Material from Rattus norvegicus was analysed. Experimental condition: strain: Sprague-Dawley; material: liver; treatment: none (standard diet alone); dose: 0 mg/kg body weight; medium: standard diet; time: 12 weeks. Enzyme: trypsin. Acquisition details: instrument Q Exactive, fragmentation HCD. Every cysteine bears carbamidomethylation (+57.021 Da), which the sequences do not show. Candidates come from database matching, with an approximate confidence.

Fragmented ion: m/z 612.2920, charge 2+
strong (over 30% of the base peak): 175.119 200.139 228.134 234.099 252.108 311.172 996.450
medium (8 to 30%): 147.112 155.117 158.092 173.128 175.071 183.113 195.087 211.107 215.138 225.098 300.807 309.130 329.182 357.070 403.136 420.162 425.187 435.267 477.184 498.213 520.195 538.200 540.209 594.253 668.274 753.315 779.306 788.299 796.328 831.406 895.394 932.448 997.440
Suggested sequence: NLTVQQDM[Oxidation]MK
Probability correct: 50%
Next best: NLTVQQDMM[Oxidation]K (50%)
The peaks do not settle the modification site.
Protein match: Hydroxyacylglutathione hydrolase, mitochondrial (Hagh, O35952)
Peak assignments (top candidate): 147.112: y1, 200.139: a2, 211.107: b2-NH3, 215.138: int(LT), 228.134: b2, 311.172: b3-H2O, 329.182: b3, 425.187: y3, 540.209: y4, 668.274: y5, 779.306: y6-NH3, 796.328: y6, 895.394: y7, 932.448: y8-CH4SO, 996.450: y8